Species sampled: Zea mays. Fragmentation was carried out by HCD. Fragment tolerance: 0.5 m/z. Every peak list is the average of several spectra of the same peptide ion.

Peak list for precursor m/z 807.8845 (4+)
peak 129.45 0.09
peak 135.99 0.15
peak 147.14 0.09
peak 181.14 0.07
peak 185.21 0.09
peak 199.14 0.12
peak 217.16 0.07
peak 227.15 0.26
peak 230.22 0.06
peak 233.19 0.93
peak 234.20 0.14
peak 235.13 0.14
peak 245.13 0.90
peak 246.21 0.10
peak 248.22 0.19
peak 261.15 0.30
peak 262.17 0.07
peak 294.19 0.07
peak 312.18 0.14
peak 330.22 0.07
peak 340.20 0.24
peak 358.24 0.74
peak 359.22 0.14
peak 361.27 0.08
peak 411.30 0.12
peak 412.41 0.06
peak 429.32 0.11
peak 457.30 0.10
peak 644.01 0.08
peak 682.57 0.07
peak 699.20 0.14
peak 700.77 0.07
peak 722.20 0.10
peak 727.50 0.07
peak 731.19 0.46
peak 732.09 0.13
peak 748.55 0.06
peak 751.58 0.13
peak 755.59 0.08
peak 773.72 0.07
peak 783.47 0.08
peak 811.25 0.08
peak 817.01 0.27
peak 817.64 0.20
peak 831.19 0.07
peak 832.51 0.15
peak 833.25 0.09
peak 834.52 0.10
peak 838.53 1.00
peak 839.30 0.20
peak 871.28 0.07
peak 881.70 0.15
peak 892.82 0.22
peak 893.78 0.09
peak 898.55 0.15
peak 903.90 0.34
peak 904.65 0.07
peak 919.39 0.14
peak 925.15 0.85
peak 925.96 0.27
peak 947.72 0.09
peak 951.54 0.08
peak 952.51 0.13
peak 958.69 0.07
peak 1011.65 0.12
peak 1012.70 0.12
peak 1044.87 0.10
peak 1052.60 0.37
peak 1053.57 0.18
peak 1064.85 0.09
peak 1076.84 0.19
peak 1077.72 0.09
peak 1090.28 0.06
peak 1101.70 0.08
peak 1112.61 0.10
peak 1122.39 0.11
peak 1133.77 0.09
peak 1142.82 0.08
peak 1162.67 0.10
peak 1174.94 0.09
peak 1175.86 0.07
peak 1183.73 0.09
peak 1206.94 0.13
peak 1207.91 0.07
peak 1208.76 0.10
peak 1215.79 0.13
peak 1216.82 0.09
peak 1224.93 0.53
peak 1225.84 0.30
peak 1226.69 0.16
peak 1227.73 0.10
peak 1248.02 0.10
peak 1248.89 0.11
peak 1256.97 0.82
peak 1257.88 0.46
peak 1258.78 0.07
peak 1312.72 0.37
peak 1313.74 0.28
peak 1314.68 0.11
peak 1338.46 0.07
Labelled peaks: 147.14: y_1 +K, 248.22: y_2 +T, 361.27: y_3 +I, 181.14: y_3^2, 751.58: y_6 +MMQ, 898.55: y_7 +M[+15.9949], 1011.65: y_8 +I, 1112.61: y_9 +T, 682.57: y_11^2 +HN, 731.19: y_12^2 +P, 1064.85: y_17^2, 1122.39: y_18^2 +D, 748.55: y_18^3, 1256.97: y_21^2 +PGD, 838.53: y_21^3, 1338.46: y_22^2 +Y, 245.13: b_2 +ED, 358.24: b_3 +L, 457.30: b_4 +V, 1101.70: b_10, 230.22: y_2-H2O, 227.15: b_2-H2O, 340.20: b_3-H2O, 217.16: a_2, 330.22: a_3, 429.32: a_4, 135.99: Y immonium, 359.22: b_3 13C
Ranking:
1. EDLVPYPGDDRWPVEPHNTIM[+15.9949]MMQITK - 60%
2. EDLVPYPGDDRWPVEPHNTIMMM[+15.9949]QITK - 20%
3. EDLVPYPGDDRWPVEPHNTIMM[+15.9949]MQITK - 15%
The site of the modification is ambiguous.